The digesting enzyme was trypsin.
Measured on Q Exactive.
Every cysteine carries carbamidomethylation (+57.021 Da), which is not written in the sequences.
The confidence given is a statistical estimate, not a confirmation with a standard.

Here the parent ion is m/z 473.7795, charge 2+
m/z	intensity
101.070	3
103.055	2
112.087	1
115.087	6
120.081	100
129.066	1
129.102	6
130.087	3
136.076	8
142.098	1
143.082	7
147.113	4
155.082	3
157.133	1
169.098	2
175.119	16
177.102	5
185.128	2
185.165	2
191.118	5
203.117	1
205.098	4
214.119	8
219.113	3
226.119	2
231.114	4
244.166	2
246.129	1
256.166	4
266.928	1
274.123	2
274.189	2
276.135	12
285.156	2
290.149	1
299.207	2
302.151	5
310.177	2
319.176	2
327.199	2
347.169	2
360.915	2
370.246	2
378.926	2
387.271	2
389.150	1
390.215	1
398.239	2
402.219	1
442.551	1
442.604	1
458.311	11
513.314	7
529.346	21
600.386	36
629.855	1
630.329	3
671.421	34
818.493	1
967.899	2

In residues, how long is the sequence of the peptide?
Residues: 10.

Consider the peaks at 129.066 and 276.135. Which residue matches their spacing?
Gap 147.069: phenylalanine (F), residue mass 147.068.

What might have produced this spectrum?
AGFAAAALVR [0.99]

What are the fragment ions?
  175.12 y1+
  274.19 y2+
  387.27 y3+
  458.31 y4+
  529.35 y5+
  600.39 y6+
  671.42 y7+
  818.49 y8+
  129.07 b2+
  276.14 b3+
  347.17 b4+
  370.25 y3-NH3+
  101.07 a2+
  319.18 a4+
  115.09 internal-AA-CO
  143.08 internal-AA
  157.13 internal-AL-CO
  177.10 internal-GF-CO
  185.13 internal-AL
  191.12 internal-FA-CO
  205.10 internal-GF
  214.12 internal-AAA
  219.11 internal-FA
  256.17 internal-AAL
  285.16 internal-AAAA
  290.15 internal-FAA
  112.09 immonium R-NH3
  120.08 immonium F

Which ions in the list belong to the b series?
b2, b3 and b4.

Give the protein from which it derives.
YtxH domain-containing protein (HMPREF9195_00296, A0AA87NT15, Treponema medium), residues 15 to 24.